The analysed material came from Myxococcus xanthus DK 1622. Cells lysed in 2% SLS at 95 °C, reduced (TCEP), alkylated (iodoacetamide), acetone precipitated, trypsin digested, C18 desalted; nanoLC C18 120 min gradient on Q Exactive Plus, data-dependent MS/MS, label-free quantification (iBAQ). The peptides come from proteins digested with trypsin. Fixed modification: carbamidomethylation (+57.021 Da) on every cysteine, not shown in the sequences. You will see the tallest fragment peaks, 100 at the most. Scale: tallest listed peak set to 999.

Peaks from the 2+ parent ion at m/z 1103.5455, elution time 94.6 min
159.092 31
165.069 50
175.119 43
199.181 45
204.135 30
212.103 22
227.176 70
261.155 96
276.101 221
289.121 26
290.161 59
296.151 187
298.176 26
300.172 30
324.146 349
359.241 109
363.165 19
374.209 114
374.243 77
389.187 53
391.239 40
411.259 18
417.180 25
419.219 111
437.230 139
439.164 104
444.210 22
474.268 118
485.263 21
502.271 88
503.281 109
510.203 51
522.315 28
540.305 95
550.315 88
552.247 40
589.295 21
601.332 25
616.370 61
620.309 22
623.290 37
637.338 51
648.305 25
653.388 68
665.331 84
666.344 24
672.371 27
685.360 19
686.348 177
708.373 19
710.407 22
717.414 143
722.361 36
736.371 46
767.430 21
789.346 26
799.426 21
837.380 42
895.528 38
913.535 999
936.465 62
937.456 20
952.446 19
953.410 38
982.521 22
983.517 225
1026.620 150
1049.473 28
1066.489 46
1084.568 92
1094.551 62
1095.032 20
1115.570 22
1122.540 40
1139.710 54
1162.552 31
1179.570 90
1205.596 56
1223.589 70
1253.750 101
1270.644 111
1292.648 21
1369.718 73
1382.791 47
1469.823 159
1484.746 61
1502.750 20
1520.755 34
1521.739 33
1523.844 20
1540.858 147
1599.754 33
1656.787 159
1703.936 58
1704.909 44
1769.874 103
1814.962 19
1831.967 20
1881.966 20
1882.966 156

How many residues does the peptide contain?
Length: 19 residues.

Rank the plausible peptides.
HWLIGDDVWTPSIPN(+0.98)DALR (0.99)

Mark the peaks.
| m/z | ion |
|---|---|
| 159.092 | imm(W) |
| 175.119 | y1 |
| 296.151 | a2 |
| 298.176 | internal-PSI |
| 324.146 | b2 |
| 359.241 | y3 |
| 419.219 | b3-H2O |
| 437.230 | b3 |
| 474.268 | y4 |
| 550.315 | b4 |
| 589.295 | y5 |
| 685.360 | y12++ |
| 686.348 | y6 |
| 722.361 | b6 |
| 799.426 | y7 |
| 936.465 | b8 |
| 983.517 | y9 |
| 1084.568 | y10 |
| 1094.551 | precursor-H2O++ |
| 1095.032 | precursor-NH3++ |
| 1122.540 | b9 |
| 1223.589 | b10 |
| 1270.644 | y11 |
| 1369.718 | y12 |
| 1484.746 | y13 |
| 1502.750 | b13-H2O |
| 1520.755 | b13 |
| 1599.754 | y14 |
| 1656.787 | y15 |
| 1769.874 | y16 |
| 1882.966 | y17 |